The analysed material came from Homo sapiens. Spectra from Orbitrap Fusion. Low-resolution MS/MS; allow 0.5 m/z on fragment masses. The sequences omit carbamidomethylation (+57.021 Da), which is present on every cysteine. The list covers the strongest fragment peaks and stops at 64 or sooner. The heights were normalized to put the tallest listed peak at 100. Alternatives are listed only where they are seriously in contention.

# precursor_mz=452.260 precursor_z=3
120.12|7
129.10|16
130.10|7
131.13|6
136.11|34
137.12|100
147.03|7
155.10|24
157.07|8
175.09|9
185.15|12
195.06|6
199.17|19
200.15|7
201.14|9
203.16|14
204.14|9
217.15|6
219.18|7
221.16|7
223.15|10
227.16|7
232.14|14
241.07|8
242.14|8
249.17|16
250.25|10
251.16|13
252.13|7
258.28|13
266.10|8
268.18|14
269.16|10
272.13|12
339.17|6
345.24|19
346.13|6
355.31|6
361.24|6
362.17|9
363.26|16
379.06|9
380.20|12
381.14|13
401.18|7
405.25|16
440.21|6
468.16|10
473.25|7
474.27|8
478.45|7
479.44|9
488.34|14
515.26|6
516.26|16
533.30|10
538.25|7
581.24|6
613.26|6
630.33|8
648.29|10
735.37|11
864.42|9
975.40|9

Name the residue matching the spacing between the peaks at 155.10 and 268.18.
The separation is 113.08, consistent with leucine or isoleucine (L/I) at residue mass 113.08.

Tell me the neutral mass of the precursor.
Neutral mass: 1353.758 Da; formula: (m/z − 1.00728) × 3.

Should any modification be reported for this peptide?
Yes: a heavy SILAC label on K1 and a heavy SILAC label on K11.

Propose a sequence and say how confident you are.
K(+8.01)LIQESDQHLK(+8.01) [99%]

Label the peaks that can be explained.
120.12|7 [none]
129.10|16 [none]
130.10|7 [none]
131.13|6 [none]
136.11|34 [none]
137.12|100 [y1-H2O]
147.03|7 [none]
155.10|24 [y1]
157.07|8 [none]
175.09|9 [none]
185.15|12 [none]
195.06|6 [none]
199.17|19 [none]
200.15|7 [none]
201.14|9 [none]
203.16|14 [y3++]
204.14|9 [none]
217.15|6 [none]
219.18|7 [none]
221.16|7 [none]
223.15|10 [none]
227.16|7 [none]
232.14|14 [b2-H2O]
241.07|8 [none]
242.14|8 [none]
249.17|16 [none]
250.25|10 [none]
251.16|13 [y2-NH3]
252.13|7 [none]
258.28|13 [none]
266.10|8 [none]
268.18|14 [y2]
269.16|10 [none]
272.13|12 [none]
339.17|6 [none]
345.24|19 [b3-H2O or b6-H2O++]
346.13|6 [none]
355.31|6 [none]
361.24|6 [none]
362.17|9 [none]
363.26|16 [b3]
379.06|9 [none]
380.20|12 [none]
381.14|13 [none]
401.18|7 [none]
405.25|16 [y3]
440.21|6 [none]
468.16|10 [none]
473.25|7 [b4-H2O]
474.27|8 [b4-NH3]
478.45|7 [none]
479.44|9 [none]
488.34|14 [none]
515.26|6 [y4-H2O]
516.26|16 [y4-NH3]
533.30|10 [y4]
538.25|7 [none]
581.24|6 [none]
613.26|6 [none]
630.33|8 [y5-H2O]
648.29|10 [y5]
735.37|11 [y6]
864.42|9 [y7]
975.40|9 [y8-NH3]

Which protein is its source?
Transcription elongation regulator 1 (TCERG1, O14776), residues 1035 to 1045.

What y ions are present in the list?
y1, y2, y3, y4, y5, y6 and y7.